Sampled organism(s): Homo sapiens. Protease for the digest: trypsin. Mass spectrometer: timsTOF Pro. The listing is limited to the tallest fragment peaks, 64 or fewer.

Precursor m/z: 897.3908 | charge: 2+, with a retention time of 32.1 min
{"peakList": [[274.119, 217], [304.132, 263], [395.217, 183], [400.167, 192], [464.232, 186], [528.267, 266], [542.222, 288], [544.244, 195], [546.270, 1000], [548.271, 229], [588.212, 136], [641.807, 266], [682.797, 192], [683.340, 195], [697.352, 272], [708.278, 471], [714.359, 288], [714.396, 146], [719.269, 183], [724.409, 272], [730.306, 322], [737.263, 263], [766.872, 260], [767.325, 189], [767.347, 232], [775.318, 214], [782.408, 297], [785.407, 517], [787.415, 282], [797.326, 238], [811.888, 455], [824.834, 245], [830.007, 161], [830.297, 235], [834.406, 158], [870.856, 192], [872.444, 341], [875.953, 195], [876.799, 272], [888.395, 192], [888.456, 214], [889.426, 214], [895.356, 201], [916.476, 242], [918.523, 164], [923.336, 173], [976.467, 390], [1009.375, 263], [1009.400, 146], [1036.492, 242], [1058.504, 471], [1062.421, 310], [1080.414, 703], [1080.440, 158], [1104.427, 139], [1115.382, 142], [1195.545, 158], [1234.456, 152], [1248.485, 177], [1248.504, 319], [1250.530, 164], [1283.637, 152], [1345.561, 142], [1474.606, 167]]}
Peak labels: y4 at 546.270 | y6 +PA at 714.359 | y7 +A at 785.407 | y8 +S at 872.444 | y9 +W at 1058.504 | y10 +H at 1195.545 | y11^2 +S at 641.807 | b8 at 1009.375 | b9 +A at 1080.414 | b11 +PA at 1248.504 | b12 +P at 1345.561 | y2-17 at 304.132 | b9-18 at 1062.421 | precursor-18^2 at 888.395 | PQC[+71.0371] internal at 400.167
Likeliest peptide: SC[+71.0371]SYSHWSAPAPQC[+71.0371]K
Confidence in the match: near certain
Formula: C77H112N22O24S2
Backbone bonds with an ion: 8 of 14
From protein: C4b-binding protein alpha chain (C4BPA, P04003)
Residues: 467-481
Species: Homo sapiens
Precursor neutral mass: 1792.767 Da
Order not fixed by the main ion series: S1-Y4, P10-A11, Q13-K15